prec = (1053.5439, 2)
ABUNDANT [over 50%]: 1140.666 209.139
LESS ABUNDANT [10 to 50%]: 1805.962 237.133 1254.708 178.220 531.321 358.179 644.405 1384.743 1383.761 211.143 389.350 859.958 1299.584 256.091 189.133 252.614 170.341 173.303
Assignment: HVPLM[Oxidation]EENPSQAILTNIR[Dimethyl], 0.35; else another sequence or form, 0.65
Measured neutral mass: 2105.073 Da
Interpreted peaks: 209.139 (a2) | 211.143 (int. PL) | 237.133 (b2) | 358.179 (int. PLM[Oxidation]) | 531.321 (y4) | 644.405 (y5) | 1140.666 (y10) | 1254.708 (y11) | 1383.761 (y12) | 1805.962 (y16-CH4SO)

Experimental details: The sample material stems from Flavobacterium johnsoniae UW101. Sample conditions: strain: UW101; material: soluble fraction; extract: SDS-PAGE gel bands, trypsin digest. The digest was prepared with trypsin. The mass spectrometer was Orbitrap Fusion Lumos.